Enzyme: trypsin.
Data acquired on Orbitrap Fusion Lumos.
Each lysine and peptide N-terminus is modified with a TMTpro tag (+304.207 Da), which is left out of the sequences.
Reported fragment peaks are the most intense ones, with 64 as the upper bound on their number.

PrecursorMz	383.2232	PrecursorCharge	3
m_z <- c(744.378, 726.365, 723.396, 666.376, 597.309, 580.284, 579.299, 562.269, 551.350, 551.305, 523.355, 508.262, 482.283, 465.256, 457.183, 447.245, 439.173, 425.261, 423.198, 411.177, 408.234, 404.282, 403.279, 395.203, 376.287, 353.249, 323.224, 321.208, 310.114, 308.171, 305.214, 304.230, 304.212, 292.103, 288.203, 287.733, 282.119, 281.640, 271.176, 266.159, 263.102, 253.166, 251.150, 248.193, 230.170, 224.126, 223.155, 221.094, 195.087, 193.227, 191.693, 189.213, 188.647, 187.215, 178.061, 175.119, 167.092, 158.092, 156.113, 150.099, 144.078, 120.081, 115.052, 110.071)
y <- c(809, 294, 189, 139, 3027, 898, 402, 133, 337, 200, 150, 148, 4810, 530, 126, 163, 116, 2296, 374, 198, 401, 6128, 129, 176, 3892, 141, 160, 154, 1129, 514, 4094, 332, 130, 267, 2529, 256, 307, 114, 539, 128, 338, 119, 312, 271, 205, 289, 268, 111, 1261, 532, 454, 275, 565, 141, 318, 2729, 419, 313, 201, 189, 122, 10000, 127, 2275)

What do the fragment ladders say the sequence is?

For the precursor at m/z 383.2232 in charge state 3+, the neutral mass is 1146.648 Da.

We read the y series from the C-terminus, starting from water plus a proton (19.018):
y1 175.119: +156.101 = R
y2 288.203: +113.084 = L/I
y3 425.261: +137.058 = H
y4 482.283: +57.022 = G
y5 597.309: +115.026 = tentatively D
y6 744.378: +147.069 = F
What remains between the final y ion and the whole peptide (MH+)? 403.28 = V with the terminal +304.21

The b-ion series, read from the N-terminus, with a start of 1.007 (one proton):
b1 404.282: +403.275 = V with the terminal +304.21
b2 551.350: +147.068 = F
b3 666.376: +115.026 = tentatively D
b4 723.396: +57.020 = G
Last b ion to whole peptide (MH+, less water): 406.25 = an unassigned stretch

These singly charged ions give only part of the sequence: VF<115.026>GHLR. Read L as L or I.

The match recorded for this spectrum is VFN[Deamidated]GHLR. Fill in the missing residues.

115.026 = N[Deamidated] (calculated 115.027)
Peptide mass: 1146.647 Da (calculated).

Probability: 99%
Matched peaks: 120.081 -> imm F, 404.282 -> b1, 482.283 -> y4, 305.214 -> tag ion, 376.287 -> a1, 597.309 -> y5, 175.119 -> y1, 288.203 -> y2, 425.261 -> y3, 110.071 -> imm H, 195.087 -> internal GH, 310.114 -> internal N[Deamidated]GH, 580.284 -> y5-NH3, 744.378 -> y6, 271.176 -> y2-NH3, 465.256 -> y4-NH3, 308.171 -> internal GHL, 167.092 -> internal GH-CO, 408.234 -> y3-NH3, 423.198 -> internal N[Deamidated]GHL, 263.102 -> internal FN[Deamidated], 551.350 -> b2, 158.092 -> y1-NH3, 251.150 -> internal HL, 223.155 -> internal HL-CO, 723.396 -> b4, 523.355 -> a2, 666.376 -> b3, 457.183 -> internal FN[Deamidated]GH